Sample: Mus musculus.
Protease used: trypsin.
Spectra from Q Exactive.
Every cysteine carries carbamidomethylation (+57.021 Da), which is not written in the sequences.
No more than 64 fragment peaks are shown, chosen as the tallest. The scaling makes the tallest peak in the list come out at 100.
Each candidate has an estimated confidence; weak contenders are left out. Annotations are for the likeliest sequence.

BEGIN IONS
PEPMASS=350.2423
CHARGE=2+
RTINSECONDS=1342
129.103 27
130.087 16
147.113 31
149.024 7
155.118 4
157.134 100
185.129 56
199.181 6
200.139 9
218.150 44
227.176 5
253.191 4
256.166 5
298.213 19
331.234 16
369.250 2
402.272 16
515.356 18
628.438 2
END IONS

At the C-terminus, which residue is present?
K, lysine.

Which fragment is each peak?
{"147.113": "y1+ +K", "218.150": "y2+ +A", "331.234": "y3+ +L", "402.272": "y4+ +A", "515.356": "y5+ +L", "628.438": "y6+ +L", "185.129": "b2+ +AL", "298.213": "b3+ +L", "369.250": "b4+ +A", "129.103": "y1-H2O+", "130.087": "y1-NH3+", "200.139": "y2-H2O+", "157.134": "a2+", "199.181": "int. LL-CO", "227.176": "int. LL", "256.166": "int. ALA"}

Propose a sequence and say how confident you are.
ALLALAK
Chance of being right: 99%
Also possible: none close

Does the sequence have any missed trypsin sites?
Count: 0.

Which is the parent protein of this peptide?
AT-rich interactive domain-containing protein 1A (Arid1a, A2BH40), residues 2235 to 2241; number of other genes with the same peptide: 1.